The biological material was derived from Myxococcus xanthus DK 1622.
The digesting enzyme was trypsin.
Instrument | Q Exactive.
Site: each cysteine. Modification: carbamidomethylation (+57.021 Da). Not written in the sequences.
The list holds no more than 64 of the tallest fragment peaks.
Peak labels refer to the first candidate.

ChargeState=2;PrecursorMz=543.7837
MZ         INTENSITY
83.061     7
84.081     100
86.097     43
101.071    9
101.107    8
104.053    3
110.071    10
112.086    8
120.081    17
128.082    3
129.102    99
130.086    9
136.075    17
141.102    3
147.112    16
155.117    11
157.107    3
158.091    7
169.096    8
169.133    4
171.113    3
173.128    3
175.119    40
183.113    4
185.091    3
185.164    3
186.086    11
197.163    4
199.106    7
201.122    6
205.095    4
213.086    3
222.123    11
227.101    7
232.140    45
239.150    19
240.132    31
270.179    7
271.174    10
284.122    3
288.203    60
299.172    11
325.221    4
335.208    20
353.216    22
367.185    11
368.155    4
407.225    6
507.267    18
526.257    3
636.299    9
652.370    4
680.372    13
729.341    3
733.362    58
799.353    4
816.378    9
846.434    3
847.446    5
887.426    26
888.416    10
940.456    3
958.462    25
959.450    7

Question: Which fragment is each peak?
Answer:
immonium K-NH3: 84.081
y2: 288.203
immonium L/I: 86.097
y1: 175.119
y7: 887.426
y8: 958.462
immonium Y: 136.075
b3: 271.174
y6: 816.378
a1: 101.107
immonium R-NH3: 112.086
y1-NH3: 158.091
b2-NH3: 183.113
b7: 799.353
y8-H2O: 940.456
y1-H2O: 157.107

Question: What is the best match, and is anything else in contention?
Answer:
1) KAASYYDLR | 99%

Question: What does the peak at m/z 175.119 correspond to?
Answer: m/z 175.119 is identified as y1, representing the last residue (R), charge 1+.

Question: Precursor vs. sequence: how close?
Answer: The theoretical value, m/z 543.7826, yields a relative error of +2.1 ppm.